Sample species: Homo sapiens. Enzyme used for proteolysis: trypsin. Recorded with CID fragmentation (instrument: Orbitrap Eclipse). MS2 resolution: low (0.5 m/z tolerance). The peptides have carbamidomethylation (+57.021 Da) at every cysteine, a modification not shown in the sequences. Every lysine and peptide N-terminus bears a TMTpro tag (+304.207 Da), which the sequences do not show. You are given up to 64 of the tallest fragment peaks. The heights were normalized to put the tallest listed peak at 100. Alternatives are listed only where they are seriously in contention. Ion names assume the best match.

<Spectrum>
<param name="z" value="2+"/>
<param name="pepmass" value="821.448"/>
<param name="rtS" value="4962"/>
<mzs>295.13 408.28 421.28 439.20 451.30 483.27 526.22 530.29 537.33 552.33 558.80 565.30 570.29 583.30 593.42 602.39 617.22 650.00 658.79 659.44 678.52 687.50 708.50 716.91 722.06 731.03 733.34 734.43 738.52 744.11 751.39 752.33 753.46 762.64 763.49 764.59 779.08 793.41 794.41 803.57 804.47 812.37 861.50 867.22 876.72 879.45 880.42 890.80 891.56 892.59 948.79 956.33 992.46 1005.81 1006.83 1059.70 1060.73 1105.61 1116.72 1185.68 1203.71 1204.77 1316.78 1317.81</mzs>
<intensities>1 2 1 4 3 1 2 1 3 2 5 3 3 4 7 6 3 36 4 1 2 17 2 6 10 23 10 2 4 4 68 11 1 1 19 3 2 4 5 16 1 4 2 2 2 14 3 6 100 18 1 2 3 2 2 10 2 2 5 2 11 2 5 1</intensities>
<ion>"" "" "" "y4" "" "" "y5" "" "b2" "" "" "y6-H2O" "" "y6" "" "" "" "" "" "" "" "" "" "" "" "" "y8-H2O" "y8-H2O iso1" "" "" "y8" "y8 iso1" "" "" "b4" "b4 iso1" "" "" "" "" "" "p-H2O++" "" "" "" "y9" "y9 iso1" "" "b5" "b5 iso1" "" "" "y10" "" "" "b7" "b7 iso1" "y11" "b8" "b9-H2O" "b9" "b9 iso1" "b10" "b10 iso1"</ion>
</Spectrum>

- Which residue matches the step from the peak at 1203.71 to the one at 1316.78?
  The interval measures 113.07 and matches leucine or isoleucine (L/I), residue mass 113.08.

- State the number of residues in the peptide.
  13 amino acid residues.

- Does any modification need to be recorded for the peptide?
  No, none.

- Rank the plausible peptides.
  TMLLQPAGSLGSY, 99%

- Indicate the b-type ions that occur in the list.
  b2, b4, b5, b7, b8, b9 and b10.

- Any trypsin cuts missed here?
  No site was missed.